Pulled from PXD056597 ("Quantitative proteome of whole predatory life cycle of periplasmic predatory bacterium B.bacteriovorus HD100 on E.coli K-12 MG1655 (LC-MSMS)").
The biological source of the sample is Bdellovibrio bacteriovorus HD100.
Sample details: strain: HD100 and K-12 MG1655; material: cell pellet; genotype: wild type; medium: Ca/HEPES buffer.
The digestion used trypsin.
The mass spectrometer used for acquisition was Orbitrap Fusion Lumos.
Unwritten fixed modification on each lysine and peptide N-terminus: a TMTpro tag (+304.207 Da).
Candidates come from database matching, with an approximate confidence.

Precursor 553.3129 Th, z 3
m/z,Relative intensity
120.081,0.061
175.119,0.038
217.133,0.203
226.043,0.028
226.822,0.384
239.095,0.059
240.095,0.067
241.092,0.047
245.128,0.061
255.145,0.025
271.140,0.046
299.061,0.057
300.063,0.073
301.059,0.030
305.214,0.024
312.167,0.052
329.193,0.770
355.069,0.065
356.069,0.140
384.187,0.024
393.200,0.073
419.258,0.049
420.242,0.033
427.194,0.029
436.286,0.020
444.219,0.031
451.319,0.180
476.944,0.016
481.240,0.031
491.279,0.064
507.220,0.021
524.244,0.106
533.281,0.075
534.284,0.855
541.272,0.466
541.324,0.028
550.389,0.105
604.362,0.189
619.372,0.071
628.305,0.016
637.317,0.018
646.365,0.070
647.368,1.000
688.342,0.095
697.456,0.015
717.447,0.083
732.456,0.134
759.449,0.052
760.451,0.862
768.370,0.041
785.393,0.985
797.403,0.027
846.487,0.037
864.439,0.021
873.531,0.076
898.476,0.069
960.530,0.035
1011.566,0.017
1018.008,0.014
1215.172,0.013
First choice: NDLLIPFPDGPR (confident)
Error: +0.5 ppm
Cleavages seen: 10 of 11
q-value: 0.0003
Measured neutral mass: 1656.917 Da
Fragment ions: 120.081 [imm(F)] | 175.119 [y1] | 217.133 [internal PF-CO] | 245.128 [internal PF] | 255.145 [y2-NH3] | 271.140 [y5²⁺] | 305.214 [tag ion] | 312.167 [y3-NH3] | 329.193 [y3] | 393.200 [y7²⁺] | 419.258 [b1] | 427.194 [y4-NH3] | 444.219 [y4] | 524.244 [y5-NH3] | 534.284 [b2] | 541.272 [y5] | 619.372 [a3] | 647.368 [b3] | 688.342 [y6] | 732.456 [a4] | 760.451 [b4] | 768.370 [y7-NH3] | 785.393 [y7] | 873.531 [b5] | 898.476 [y8] | 1011.566 [y9]
Looks chimeric with: DALLENFVK/3 at m/z 553.00, with 451.319 [y1] | 491.279 [b2] | 550.389 [y2] | 604.362 [b3] | 697.456 [y3] | 717.447 [b4] | 846.487 [b5] | 960.530 [b6]